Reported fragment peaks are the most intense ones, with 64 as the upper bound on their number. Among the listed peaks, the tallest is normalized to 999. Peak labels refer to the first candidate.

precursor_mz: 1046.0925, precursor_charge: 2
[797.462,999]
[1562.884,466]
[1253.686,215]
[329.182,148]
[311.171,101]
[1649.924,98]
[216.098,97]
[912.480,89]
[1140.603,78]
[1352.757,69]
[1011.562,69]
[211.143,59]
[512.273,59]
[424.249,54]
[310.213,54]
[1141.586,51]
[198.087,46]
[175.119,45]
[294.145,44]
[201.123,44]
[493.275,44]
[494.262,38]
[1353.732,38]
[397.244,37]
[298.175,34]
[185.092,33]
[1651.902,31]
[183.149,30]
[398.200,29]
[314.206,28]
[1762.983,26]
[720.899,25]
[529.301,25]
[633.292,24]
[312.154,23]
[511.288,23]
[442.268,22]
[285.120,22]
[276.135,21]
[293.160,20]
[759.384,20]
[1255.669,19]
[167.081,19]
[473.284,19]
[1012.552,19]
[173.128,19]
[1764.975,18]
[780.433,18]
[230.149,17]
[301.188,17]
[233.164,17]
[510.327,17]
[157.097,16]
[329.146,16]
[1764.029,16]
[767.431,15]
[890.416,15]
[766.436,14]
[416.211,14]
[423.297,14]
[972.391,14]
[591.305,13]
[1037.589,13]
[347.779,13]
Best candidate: not identified
Measured neutral mass: 2090.170 Da

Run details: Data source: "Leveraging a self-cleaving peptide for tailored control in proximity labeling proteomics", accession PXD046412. Biological source: Homo sapiens. Sample details: material: cells; extract: streptavidin pull-down of biotinylated proteins. Proteolysis: trypsin. MS used: Q Exactive HF. Fragment peaks have been charge-reduced to 1+ wherever their charge could be determined.